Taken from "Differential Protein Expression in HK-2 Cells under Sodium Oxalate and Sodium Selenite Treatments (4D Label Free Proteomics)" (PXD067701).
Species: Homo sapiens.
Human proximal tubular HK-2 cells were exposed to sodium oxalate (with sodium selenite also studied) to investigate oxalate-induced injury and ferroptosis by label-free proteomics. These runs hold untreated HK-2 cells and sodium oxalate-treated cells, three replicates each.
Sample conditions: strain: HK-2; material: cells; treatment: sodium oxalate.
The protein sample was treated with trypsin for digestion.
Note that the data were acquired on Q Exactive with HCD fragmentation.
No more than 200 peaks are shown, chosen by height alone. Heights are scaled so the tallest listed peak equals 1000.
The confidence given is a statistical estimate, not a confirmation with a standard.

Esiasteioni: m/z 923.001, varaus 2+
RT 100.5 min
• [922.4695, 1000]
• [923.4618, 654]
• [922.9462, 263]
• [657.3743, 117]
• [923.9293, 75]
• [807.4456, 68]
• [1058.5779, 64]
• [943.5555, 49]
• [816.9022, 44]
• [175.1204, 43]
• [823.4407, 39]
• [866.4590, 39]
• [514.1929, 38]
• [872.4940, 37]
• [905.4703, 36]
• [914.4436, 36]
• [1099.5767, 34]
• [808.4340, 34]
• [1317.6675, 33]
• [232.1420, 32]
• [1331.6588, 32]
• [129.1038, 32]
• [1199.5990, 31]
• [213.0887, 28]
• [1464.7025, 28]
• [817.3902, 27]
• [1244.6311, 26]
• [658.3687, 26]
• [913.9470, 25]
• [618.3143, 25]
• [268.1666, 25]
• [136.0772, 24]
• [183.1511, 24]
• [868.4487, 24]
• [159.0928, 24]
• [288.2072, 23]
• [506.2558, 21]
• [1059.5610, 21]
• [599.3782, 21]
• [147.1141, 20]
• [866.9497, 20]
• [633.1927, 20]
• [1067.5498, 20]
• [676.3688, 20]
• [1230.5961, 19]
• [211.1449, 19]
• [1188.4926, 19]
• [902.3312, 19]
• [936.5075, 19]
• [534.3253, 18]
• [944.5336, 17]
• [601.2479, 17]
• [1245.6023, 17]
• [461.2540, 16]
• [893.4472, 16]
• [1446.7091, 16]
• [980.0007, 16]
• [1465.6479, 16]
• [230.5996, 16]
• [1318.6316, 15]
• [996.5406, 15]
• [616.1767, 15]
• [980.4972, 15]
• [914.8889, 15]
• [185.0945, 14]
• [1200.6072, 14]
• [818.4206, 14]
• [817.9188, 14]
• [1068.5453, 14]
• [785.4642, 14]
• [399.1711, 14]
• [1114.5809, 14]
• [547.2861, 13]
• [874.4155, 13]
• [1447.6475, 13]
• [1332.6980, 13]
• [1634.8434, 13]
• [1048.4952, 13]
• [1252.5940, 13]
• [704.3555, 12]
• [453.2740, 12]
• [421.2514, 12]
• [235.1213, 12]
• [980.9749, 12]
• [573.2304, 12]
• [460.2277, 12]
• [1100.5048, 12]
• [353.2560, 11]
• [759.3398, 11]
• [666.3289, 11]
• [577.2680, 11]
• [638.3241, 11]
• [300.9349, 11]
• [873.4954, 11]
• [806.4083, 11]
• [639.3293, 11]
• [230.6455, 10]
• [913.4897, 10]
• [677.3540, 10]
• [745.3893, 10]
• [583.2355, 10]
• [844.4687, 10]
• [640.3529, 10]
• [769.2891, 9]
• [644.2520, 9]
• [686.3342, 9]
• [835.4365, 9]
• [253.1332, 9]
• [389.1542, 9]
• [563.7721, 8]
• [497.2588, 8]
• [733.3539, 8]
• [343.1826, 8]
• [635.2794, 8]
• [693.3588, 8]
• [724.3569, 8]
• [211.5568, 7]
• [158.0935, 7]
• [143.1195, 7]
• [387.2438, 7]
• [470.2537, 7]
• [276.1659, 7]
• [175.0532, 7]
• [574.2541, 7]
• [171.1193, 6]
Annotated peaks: 175.1204 y1 | 232.1420 y2 | 547.2861 y5 | 618.3143 y6 | 868.4487 y8 | 996.5406 y9 | 1067.5498 y10 | 1317.6675 y12 | 1464.7025 y13 | 1634.8434 y15 | 817.9188 y15++ | 866.4590 y16++ | 211.1449 b2 | 268.1666 b3 | 1114.5809 b10 | 693.3588 b13++ | 158.0935 y1-NH3 | 1446.7091 y13-H2O | 724.3569 y13-NH3++ | 183.1511 a2 | 136.0772 imm(Y) | 818.4206 y15++ iso1 | 1068.5453 y10 iso1
Interpretation: LPGLFSYAQHIASIDGR (prob. 99%)
Formula: C84H129N23O24
Calculated mass: 1843.9581 Da
Explained intensity: 11%
Source protein: Mitochondrial carrier homolog 2 (MTCH2, Q9Y6C9)
Protein positions: 51-67
Protein's organism: Homo sapiens
Peptide ends: one end was not made by the enzyme